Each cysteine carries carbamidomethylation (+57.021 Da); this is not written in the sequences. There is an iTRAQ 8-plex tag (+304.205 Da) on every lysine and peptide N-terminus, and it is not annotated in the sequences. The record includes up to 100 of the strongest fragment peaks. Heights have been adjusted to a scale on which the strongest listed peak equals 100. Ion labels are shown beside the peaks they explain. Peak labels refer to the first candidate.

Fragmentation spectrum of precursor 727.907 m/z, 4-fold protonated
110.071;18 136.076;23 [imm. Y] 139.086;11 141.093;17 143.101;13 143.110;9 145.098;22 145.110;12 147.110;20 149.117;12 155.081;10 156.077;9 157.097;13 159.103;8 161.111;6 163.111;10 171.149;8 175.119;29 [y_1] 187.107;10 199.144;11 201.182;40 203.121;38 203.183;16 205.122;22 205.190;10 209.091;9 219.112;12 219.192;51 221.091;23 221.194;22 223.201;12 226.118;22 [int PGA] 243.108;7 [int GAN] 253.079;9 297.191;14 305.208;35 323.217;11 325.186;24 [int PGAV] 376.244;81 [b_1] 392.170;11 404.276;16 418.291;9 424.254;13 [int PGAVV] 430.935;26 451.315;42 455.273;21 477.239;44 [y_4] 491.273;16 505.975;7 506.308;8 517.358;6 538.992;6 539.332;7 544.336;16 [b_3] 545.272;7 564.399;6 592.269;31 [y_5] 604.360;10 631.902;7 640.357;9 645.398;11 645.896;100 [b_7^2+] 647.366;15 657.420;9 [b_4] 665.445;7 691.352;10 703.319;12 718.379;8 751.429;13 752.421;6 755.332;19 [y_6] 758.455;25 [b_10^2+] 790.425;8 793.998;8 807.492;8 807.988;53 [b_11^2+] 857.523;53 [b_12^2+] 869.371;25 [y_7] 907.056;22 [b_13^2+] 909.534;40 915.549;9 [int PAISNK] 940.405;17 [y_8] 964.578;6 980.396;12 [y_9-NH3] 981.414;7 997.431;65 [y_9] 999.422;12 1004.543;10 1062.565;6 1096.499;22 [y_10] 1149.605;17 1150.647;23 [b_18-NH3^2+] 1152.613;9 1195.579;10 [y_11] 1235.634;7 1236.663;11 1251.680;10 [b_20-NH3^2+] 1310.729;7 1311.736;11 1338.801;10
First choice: APAISNKPGAVVVVGANYDSNTR
Probability correct: 99%
Modified residues: only the fixed ones
Molecular formula: C113[13C]14H210N36[15N]2O39
Theoretical neutral mass: 2907.6028 Da
Share of listed intensity explained: 43%
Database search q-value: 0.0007
Species: Penaeus vannamei
Observed mass: 2907.599 Da
Termini: one end was not made by the enzyme

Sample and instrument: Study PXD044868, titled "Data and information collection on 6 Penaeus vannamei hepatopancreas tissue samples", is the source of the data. organism=Penaeus vannamei. Conditions of this sample: material: hepatopancreas; treatment: white spot syndrome virus infection; time: 12 h post infection. enzyme=trypsin. Data were collected on Q Exactive HF.